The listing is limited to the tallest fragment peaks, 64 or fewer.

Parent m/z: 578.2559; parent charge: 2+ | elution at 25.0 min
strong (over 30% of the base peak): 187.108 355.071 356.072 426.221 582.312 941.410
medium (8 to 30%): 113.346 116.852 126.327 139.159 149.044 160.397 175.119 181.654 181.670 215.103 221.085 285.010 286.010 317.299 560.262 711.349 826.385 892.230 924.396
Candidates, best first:
1. DVDDEGVGGHR | 0.99
Mods: none | Formula: C45H70N16O20 | Calculated monoisotopic mass: 1154.4952 Da | Error: +1.7 ppm | Explained intensity: 48% | Bonds covered: 6 of 10 | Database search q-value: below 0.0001 | Protein match: Uncharacterized protein Rv0250c (Rv0250c, O53672) | Position in protein: 86-96 | Organism: Mycobacterium tuberculosis | Order not fixed by the main ion series: D1-V2, G6-V7, G8-H10
Fragment annotation:
  175.119 y(1)
  187.108 a(2)
  215.103 b(2)
  426.221 y(4)
  582.312 y(6)
  711.349 y(7)
  826.385 y(8)
  941.410 y(9)

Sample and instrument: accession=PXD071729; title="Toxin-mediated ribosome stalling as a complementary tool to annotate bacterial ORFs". Organism of origin: Mycobacterium tuberculosis H37Rv. Proteins were subjected to digestion with trypsin. Analysis was carried out on Orbitrap Eclipse.